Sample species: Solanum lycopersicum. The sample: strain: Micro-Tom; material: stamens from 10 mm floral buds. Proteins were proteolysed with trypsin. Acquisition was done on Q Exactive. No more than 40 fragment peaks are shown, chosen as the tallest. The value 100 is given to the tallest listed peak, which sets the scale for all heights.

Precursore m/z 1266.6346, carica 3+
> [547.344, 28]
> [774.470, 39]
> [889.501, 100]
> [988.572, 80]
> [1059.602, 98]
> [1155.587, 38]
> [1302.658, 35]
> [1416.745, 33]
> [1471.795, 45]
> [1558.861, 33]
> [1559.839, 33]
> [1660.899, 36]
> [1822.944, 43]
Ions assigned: 547.34 -> y(5), 774.47 -> y(8), 889.50 -> y(9), 988.57 -> y(10), 1059.60 -> y(11), 1155.59 -> b(11), 1302.66 -> b(12), 1471.80 -> y(15), 1558.86 -> y(16), 1822.94 -> y(18)
Best match: LSTM(ox)HVAQSALFLASDESAYTSGQNLAVDGGLSSILK (90%)
Modified residues: oxidation on M4
Formula: C164H265N43O58S
Precursor mass error: -0.3 ppm
Observed mass: 3796.882 Da
Order taken from the database: L1-L11, L13-A19, Y20-T21, G23-L26, G30-L32, S33-K37